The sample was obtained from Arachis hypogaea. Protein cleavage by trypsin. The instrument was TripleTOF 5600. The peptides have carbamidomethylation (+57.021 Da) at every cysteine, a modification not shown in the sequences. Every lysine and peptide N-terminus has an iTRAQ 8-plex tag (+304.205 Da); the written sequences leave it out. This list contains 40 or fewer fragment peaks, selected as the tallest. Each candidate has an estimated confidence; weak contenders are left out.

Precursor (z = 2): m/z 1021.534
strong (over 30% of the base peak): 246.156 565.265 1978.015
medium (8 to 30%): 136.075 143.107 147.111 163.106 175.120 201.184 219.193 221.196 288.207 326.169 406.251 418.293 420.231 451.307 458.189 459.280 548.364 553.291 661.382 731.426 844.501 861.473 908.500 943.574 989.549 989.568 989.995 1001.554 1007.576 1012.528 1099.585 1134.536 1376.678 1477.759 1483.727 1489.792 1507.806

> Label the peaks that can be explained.
175.12 y1 | 246.16 y2 | 565.27 y5 | 1134.54 y10 | 1376.68 y12 | 1489.79 y13 | 553.29 b2 | 908.50 b5 | 1007.58 b6 | 1477.76 b10 | 844.50 b5-CH4SO | 943.57 b6-CH4SO | 989.57 b6-H2O | 1012.53 precursor-H2O^2+

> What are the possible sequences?
TM[+15.9949]LEIVNQLDGFDAR
Probability: 99%

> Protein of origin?
AAA+ ATPase domain-containing protein (Ahy_B06g081658, A0A444YLN0), residues 333 to 347; number of other genes with the same peptide: 4.

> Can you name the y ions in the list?
y1, y2, y5, y10, y12 and y13.